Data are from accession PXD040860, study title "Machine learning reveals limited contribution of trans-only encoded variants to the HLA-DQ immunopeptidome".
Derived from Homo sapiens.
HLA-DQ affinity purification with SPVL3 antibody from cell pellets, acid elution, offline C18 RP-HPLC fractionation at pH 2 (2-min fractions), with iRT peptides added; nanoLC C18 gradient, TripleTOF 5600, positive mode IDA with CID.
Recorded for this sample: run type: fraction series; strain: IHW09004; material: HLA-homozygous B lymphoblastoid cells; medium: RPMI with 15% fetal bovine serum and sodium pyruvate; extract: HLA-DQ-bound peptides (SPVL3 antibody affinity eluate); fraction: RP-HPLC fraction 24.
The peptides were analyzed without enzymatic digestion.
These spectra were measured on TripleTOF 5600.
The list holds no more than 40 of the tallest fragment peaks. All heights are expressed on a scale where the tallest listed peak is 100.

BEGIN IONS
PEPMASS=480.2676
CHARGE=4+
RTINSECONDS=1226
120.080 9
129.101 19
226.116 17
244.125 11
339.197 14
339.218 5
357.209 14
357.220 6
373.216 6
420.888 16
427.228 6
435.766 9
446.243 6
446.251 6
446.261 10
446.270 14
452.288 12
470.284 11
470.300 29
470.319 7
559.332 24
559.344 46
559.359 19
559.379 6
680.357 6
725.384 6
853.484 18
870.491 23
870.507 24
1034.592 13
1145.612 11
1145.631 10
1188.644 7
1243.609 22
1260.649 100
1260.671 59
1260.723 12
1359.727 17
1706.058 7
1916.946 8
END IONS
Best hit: KSRRNLDFQDVLDKLA
Confidence in the match: fairly high, 90%
Other contenders: n/a
Mods: none
Molecular formula: C83H140N26O26
Monoisotopic mass: 1917.0432 Da
Cleavages seen: 5 of 15
Neutral mass: 1917.041 Da
Order not fixed by the main ion series: K1-D7, F8-Q9, D13-A16
Ions assigned: 1260.649 b10 | 559.344 y5 | 470.300 int. LDKL | 870.491 b7 | 1243.609 b10-NH3 | 1359.727 b11 | 420.888 b10+++ | 357.209 int. LDK | 1145.612 b9 | 244.125 int. DK | 446.261 y4 | 120.080 immonium F | 427.228 b7-NH3++ | 680.357 b11++